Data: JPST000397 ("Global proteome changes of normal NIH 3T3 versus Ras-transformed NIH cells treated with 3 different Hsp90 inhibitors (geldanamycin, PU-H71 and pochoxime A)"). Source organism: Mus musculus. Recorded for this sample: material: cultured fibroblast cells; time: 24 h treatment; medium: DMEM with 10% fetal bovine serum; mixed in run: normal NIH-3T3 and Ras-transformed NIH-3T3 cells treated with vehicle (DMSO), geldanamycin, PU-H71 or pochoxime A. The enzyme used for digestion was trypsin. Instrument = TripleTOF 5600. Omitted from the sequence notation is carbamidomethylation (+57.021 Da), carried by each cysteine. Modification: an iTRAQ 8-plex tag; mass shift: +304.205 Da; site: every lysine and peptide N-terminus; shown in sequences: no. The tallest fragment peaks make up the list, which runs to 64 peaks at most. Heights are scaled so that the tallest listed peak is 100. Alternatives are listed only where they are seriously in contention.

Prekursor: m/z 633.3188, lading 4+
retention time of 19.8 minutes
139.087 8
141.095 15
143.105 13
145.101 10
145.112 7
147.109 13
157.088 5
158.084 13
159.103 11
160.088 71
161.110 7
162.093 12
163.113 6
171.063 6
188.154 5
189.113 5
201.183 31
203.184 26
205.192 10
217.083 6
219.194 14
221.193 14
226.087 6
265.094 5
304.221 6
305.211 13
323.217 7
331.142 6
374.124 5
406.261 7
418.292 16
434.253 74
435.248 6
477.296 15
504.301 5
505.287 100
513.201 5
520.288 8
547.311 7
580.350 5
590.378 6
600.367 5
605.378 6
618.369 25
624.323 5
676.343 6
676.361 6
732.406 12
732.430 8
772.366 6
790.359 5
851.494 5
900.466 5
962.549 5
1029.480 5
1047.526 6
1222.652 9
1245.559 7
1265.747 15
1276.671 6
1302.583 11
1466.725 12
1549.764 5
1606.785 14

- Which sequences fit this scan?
  EAINQGM[Oxidation]DEELERDEK
Confidence: 99%
Not ruled out: none close

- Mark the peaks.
  m/z 305.211: tag ion
m/z 406.261: a1
m/z 434.253: b1
m/z 477.296: a2
m/z 505.287: b2
m/z 547.311: y6++
m/z 580.350: y2
m/z 590.378: a3
m/z 600.367: b3-H2O
m/z 618.369: b3
m/z 676.361: y8++
m/z 732.430: b4
m/z 851.494: y4
m/z 900.466: b6-NH3
m/z 1047.526: b7-NH3
m/z 1222.652: y7
m/z 1466.725: y9
m/z 1549.764: y10-CH4SO
m/z 1606.785: y11-CH4SO

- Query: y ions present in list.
  y2, y4, y6, y7, y8 and y9.

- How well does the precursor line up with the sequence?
  The calculated m/z comes out at 633.3192, for an error of -0.7 ppm.